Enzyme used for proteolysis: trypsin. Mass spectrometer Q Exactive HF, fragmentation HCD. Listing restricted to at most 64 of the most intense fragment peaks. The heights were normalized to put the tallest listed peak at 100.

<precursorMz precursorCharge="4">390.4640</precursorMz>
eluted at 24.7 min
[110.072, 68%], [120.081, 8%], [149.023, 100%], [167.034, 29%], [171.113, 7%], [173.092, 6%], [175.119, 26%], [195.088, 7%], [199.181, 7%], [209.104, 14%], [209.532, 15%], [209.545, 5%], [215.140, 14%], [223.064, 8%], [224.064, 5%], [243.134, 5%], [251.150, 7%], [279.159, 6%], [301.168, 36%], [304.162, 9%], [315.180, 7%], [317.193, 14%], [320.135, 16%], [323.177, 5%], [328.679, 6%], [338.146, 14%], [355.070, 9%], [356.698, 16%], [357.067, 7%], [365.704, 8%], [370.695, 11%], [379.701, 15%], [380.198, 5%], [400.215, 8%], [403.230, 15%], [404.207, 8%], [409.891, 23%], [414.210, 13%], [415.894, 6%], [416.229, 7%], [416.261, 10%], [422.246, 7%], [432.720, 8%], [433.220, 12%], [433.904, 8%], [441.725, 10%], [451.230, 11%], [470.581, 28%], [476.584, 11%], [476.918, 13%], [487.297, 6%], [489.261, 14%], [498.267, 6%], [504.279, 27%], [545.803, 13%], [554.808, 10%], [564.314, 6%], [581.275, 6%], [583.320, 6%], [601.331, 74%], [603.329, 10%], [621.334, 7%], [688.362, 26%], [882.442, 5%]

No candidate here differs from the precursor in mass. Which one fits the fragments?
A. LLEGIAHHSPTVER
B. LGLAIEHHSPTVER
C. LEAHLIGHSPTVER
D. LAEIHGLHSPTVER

Option C. For the b and y ions, the match counts are 7 for A, 8 for B, 15 for C and 11 for D.

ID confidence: 0.99
Ions assigned:
| m/z | ion |
|---|---|
| 601.331 | y5 |
| 110.072 | imm(H) |
| 301.168 | y5^2 |
| 504.279 | y4 |
| 175.119 | y1 |
| 688.362 | y6 |
| 320.135 | int(EAH-H2O) |
| 403.230 | y3 |
| 209.104 | int(AH) |
| 215.140 | a2 |
| 338.146 | int(EAH) |
| 489.261 | y9-H2O^2 |
| 545.803 | y10-H2O^2 |
| 433.220 | b4-H2O |
| 451.230 | b4 |
| 441.725 | y8^2 |
| 554.808 | y10^2 |
| 304.162 | y2 |
| 404.207 | y7-H2O^2 |
| 432.720 | y8-H2O^2 |
| 195.088 | int(GH) |
| 171.113 | int(IG) |
| 416.229 | y11^3+i |
| 251.150 | int(HL) |
| 498.267 | y9^2 |
| 415.894 | y11^3 |
| 564.314 | b5 |
| 583.320 | y5-H2O |
| 882.442 | y8 |
| 243.134 | b2 |